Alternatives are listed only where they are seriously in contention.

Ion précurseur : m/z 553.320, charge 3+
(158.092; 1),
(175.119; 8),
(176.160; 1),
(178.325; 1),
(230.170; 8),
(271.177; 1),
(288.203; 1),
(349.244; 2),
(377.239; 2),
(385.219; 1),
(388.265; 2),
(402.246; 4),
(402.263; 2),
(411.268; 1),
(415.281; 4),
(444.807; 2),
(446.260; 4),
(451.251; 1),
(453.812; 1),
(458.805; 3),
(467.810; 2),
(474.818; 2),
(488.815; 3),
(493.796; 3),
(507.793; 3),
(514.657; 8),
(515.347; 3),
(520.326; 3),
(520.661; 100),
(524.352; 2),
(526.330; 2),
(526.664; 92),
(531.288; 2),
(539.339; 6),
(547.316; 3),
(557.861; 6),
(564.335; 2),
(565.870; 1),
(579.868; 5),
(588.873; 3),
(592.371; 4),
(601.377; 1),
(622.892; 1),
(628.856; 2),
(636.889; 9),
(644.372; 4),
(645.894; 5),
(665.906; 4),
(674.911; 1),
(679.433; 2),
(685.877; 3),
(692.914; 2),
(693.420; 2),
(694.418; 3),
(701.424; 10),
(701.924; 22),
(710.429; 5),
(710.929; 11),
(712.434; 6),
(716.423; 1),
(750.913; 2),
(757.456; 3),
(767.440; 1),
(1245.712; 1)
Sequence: (tmt)-FS(ph)K(tmt)ILENLR (firm, 99%)
Elemental formula: C67[13C]8H127N16[15N]2O21P
Calculated mass: 1656.9370 Da
Bond coverage: 8 of 8
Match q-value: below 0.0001
From protein: Creatine kinase S-type, mitochondrial (Ckmt2, Q6P8J7)
Protein's organism: Mus musculus
Neutral mass: 1656.938 Da
Peak annotations: y1 = 175.119, y2 = 288.203, y3 = 402.246, y4 = 531.288, y5 = 644.372, y6 = 757.456, y7^2 = 557.861, b1 = 377.239, b3^2 = 451.251, b4^2 = 507.793, b5^2 = 564.335, b6^2 = 628.856, b7^2 = 685.877, y1-NH3 = 158.092, y2-NH3 = 271.177, y3-NH3 = 385.219, y8-H3PO4^2 = 592.371, b2-H3PO4 = 446.260, b3-H3PO4^2 = 402.263, b4-H3PO4^2 = 458.805, b5-H3PO4^2 = 515.347, b6-H3PO4^2 = 579.868, b7-H3PO4^2 = 636.889, a1 = 349.244, parent-H3PO4^3 = 520.661, parent-H2O^3 = 547.316, cleaved tag = 230.170

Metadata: Origin (species): Mus musculus. The sample: strain: C57BL/6J; material: quadriceps muscle; extract: TiO2 phosphopeptide enrichment (acetyl-lysine flow-through); sex: male; mixed groups: young, aged, aged + Corylin, pooled reference. Cleaved with trypsin. Spectra were acquired on Orbitrap Fusion Lumos.